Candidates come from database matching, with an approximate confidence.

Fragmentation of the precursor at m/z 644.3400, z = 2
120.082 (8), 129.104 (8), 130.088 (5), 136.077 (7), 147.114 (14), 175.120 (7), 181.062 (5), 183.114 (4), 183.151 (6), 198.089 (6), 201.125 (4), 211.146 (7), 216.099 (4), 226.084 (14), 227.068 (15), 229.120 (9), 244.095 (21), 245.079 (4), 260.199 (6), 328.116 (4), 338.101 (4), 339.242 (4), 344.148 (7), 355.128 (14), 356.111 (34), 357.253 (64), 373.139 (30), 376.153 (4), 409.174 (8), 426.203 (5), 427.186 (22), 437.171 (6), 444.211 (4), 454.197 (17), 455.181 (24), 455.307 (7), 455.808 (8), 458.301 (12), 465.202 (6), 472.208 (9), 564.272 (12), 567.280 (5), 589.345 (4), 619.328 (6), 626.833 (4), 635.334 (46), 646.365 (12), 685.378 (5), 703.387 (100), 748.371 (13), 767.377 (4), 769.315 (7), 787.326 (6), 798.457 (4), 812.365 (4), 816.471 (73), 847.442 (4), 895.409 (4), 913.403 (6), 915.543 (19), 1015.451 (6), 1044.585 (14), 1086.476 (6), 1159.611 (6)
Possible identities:
* QDEVLGGMTPLK (confidence 99%)
Modified residues: none
Molecular formula: C55H94N14O19S
Monoisotopic mass: 1286.6540 Da
Mass error: +8.9 ppm
Ion assignments:
120.082 8 n/a
129.104 8 y1-H2O
130.088 5 y1-NH3
136.077 7 n/a
147.114 14 y1
175.120 7 n/a
181.062 5 n/a
183.114 4 n/a
183.151 6 internal PL-CO
198.089 6 n/a
201.125 4 internal EV-CO
211.146 7 internal PL
216.099 4 a2
226.084 14 b2-H2O
227.068 15 b2-NH3
229.120 9 internal EV
244.095 21 b2
245.079 4 internal DE
260.199 6 y2
328.116 4 n/a
338.101 4 n/a
339.242 4 y3-H2O
344.148 7 internal DEV
355.128 14 b3-H2O
356.111 34 b3-NH3
357.253 64 y3
373.139 30 b3
376.153 4 n/a
409.174 8 n/a
426.203 5 n/a
427.186 22 n/a
437.171 6 n/a
444.211 4 a4
454.197 17 b4-H2O
455.181 24 b4-NH3
455.307 7 n/a
455.808 8 n/a
458.301 12 y4
465.202 6 n/a
472.208 9 b4
564.272 12 n/a
567.280 5 b5-H2O
589.345 4 y5
619.328 6 n/a
626.833 4 n/a
635.334 46 prec-H2O^2
646.365 12 y6
685.378 5 y7-H2O
703.387 100 y7
748.371 13 n/a
767.377 4 n/a
769.315 7 n/a
787.326 6 n/a
798.457 4 y8-H2O
812.365 4 b8-H2O
816.471 73 y8
847.442 4 n/a
895.409 4 n/a
913.403 6 n/a
915.543 19 y9
1015.451 6 n/a
1044.585 14 y10
1086.476 6 n/a
1159.611 6 y11

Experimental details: The sample was prepared from Homo sapiens. The experiment used HCD for fragmentation.